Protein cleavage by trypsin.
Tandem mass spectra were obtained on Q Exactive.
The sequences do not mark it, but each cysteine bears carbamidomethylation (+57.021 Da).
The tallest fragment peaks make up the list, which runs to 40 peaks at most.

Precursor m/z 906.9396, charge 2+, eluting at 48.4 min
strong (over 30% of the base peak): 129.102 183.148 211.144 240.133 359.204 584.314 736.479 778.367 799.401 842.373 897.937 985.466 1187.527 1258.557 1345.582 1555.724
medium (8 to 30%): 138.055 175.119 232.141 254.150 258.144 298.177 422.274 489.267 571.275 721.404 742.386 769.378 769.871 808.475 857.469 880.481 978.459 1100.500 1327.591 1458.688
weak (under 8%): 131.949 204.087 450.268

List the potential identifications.
  EKPLSASDGEGGTPQPSR 99%

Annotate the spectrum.
y1 175.12
internal-PL-CO 183.15
internal-PL 211.14
b2-H2O 240.13
b2 258.14
internal-PLS 298.18
y3 359.20
b4-H2O 450.27
y5 584.31
y7 742.39
y16-H2O 2+ 769.38
y16 2+ 778.37
y8 799.40
prec-H2O 2+ 897.94
y10 985.47
y11 1100.50
y12 1187.53
y13 1258.56
y14-H2O 1327.59
y14 1345.58
y15 1458.69
y16 1555.72

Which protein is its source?
Zinc finger piccolo-type domain-containing protein (EGK_11633, G7MIM0, Macaca mulatta), residues 1465 to 1482 (other genes whose proteins hold it: 1).

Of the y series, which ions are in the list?
y1, y3, y5, y7, y8, y10, y11, y12, y13, y14, y15 and y16.

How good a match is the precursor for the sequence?
The mass error is -0.2 ppm, as the calculated m/z is 906.9398.

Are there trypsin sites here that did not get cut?
No, none.